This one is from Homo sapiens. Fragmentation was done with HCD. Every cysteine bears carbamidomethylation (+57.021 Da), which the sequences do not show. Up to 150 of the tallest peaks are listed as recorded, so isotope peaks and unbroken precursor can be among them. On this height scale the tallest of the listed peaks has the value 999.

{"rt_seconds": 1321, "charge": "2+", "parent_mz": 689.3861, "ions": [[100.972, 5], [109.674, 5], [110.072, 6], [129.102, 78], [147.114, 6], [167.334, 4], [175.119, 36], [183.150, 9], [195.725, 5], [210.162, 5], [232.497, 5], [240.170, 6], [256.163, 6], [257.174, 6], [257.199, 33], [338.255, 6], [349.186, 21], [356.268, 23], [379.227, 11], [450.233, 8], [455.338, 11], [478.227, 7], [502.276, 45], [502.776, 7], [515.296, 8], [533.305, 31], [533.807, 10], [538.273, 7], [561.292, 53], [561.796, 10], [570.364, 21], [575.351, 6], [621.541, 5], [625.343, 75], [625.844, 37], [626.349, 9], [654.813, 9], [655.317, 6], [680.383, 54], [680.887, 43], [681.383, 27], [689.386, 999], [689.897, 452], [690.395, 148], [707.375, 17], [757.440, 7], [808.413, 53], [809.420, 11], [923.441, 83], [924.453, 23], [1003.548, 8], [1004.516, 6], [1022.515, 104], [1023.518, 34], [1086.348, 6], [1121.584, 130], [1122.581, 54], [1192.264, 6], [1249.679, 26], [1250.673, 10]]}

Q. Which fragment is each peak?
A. 175.12 y1 +R, 349.19 y3 +SS, 478.23 y4 +E, 707.38 y6 +TK, 808.41 y7 +T, 923.44 y8 +D, 1022.52 y9 +V, 1121.58 y10 +V, 561.29 y10++, 1249.68 y11 +K, 625.34 y11++, 257.20 b2 +KK, 356.27 b3 +V, 455.34 b4 +V, 570.36 b5 +D, 515.30 b9++, 1004.52 y9-H2O, 240.17 b2-NH3, 338.26 b3-H2O, 680.38 prec-H2O++, 689.39 prec++, 561.80 y10++ isotope, 625.84 y11++ isotope, 626.35 y11++ 2nd isotope, 680.89 prec-H2O++ isotope, 681.38 prec-H2O++ 2nd isotope, 809.42 y7 isotope, 1023.52 y9 isotope, 1122.58 y10 isotope, 1250.67 y11 isotope

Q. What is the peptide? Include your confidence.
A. KKVVDTTKESSR [probable]

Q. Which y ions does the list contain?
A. y1, y3, y4, y6, y7, y8, y9, y10 and y11.

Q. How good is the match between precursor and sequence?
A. The theoretical value, m/z 689.3884, yields a relative error of -3.4 ppm.

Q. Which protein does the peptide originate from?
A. Treacle protein (TCOF1, Q13428), residues 1328 to 1339.

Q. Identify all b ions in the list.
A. b2, b3, b4, b5 and b9.